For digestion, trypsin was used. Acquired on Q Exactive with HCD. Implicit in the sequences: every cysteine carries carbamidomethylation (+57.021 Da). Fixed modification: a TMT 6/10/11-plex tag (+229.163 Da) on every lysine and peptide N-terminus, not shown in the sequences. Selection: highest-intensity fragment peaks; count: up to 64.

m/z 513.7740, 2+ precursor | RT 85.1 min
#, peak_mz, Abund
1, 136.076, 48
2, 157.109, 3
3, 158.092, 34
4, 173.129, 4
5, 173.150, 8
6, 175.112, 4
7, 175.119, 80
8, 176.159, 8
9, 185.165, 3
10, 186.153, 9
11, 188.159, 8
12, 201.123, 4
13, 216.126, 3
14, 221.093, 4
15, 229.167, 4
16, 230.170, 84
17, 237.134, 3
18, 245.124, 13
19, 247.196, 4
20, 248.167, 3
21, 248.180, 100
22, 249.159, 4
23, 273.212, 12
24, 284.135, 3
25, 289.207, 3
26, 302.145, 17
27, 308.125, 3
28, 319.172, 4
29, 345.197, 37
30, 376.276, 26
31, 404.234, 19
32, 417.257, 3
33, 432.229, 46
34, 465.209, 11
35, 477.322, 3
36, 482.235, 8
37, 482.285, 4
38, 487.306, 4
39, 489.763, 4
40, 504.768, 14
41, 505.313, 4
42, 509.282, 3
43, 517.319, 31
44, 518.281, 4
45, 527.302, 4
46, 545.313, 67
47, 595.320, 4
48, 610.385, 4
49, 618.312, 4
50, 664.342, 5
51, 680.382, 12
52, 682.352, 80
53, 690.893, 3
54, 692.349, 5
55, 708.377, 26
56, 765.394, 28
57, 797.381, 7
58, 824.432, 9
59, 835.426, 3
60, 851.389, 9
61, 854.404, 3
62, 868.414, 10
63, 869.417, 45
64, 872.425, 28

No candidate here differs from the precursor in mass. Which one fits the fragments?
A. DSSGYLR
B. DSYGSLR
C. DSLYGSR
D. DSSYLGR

The answer is C.

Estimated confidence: near certain, 99%
Marked peaks: {"136.076": "Y immonium", "157.109": "y1-18", "158.092": "y1-17", "173.129": "internal SL-28", "175.119": "y1", "201.123": "internal SL", "221.093": "internal YG", "230.170": "intact tag", "245.124": "y2-17", "302.145": "y3-17", "308.125": "internal YGS", "319.172": "y3", "345.197": "b1", "404.234": "a2", "432.229": "b2", "465.209": "y4-17", "482.235": "y4", "504.768": "prec-18^2", "517.319": "a3", "527.302": "b3-18", "545.313": "b3", "595.320": "y5", "664.342": "y6-18", "680.382": "a4", "682.352": "y6", "708.377": "b4", "765.394": "b5"}